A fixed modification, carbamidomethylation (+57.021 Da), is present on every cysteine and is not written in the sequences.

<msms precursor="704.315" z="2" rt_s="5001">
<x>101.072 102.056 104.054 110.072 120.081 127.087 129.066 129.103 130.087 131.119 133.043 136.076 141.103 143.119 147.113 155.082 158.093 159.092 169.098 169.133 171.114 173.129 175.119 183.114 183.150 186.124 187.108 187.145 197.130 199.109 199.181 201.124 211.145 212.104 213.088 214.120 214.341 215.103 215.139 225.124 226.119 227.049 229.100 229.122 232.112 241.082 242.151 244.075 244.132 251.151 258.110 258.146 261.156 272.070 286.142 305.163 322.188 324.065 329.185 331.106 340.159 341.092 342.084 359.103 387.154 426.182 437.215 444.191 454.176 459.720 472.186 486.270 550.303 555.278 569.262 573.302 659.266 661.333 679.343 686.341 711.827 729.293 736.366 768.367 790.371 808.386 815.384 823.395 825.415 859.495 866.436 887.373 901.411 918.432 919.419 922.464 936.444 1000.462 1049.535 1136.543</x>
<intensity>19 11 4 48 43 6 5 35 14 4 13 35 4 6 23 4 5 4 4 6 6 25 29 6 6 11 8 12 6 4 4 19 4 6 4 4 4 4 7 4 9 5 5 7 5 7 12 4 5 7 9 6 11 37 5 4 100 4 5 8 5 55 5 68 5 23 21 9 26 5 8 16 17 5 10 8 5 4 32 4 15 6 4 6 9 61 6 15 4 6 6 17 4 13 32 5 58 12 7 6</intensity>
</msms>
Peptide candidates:
* CQ(-nh3)SLQEELDFR [likely]
Annotation:
101.07: imm. Q
102.06: imm. E
120.08: imm. F
133.04: a1
158.09: y1-NH3
173.13: int(SL-CO)
175.12: y1
183.11: int(SL-H2O)
201.12: int(SL)
242.15: int(LQ)
244.08: a2
258.11: int(QE)
272.07: b2
305.16: y2-NH3
322.19: y2
329.19: int(SLQ)
331.11: a3
341.09: b3-H2O
359.10: b3
387.15: int(QEE)
437.22: y3
444.19: a4
454.18: b4-H2O
459.72: y7-H2O 2+
472.19: b4
550.30: y4
661.33: y5-H2O
679.34: y5
729.29: b6
790.37: y6-H2O
808.39: y6
918.43: y7-H2O
919.42: y7-NH3
936.44: y7
1049.54: y8

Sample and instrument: Sample from Homo sapiens. Urea denaturation and sonication, DTT reduction, iodoacetamide alkylation, LysC/trypsin overnight digestion, C18 StageTip cleanup; label-free LC-MS/MS on Orbitrap instruments. The peptides come from proteins digested with trypsin. The peptide ions were fragmented by HCD.